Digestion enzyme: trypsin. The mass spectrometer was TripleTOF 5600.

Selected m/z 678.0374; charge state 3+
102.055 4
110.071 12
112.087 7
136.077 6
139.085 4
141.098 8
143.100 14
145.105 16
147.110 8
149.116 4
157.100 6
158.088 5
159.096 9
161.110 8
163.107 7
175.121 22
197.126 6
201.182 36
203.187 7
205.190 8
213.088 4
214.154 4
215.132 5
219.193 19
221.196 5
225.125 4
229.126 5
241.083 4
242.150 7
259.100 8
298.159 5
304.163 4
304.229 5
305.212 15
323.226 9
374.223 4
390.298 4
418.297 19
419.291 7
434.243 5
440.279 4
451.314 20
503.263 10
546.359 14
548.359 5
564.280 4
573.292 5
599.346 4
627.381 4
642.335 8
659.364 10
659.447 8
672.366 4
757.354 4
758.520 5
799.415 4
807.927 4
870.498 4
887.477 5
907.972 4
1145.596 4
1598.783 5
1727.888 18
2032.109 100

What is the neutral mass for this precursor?
Mass (neutral) 2031.090 Da, computed as (m/z − 1.00728) × 3.

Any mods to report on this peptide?
Yes; an iTRAQ 8-plex tag on the N-terminus.

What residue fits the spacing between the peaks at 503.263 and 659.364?
Measured gap 156.101 versus residue mass 156.101: a match to arginine (R).

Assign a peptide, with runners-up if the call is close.
(itraq8)-IQLVEEELDRAQER
ID confidence: high, 99%

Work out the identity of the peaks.
y1	175.121
y2	304.163
y4	503.263
y5	659.364
y7	887.477
y9++	573.292
y13++	807.927
b1	418.297
b2	546.359
b3	659.447
b4	758.520
y5-NH3	642.335
y6-NH3	757.354
y9-H2O++	564.280
y13-NH3++	799.415
a1	390.298
prec-NH3+++	672.366
prec	2032.109
imm(E)	102.055
imm(R-NH3)	112.087

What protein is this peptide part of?
Tropomyosin beta chain (TPM2, P07951), residues 92 to 105 (shared; other genes: 3).

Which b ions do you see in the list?
b1, b2, b3 and b4.

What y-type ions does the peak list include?
y1, y2, y4, y5, y7, y9 and y13.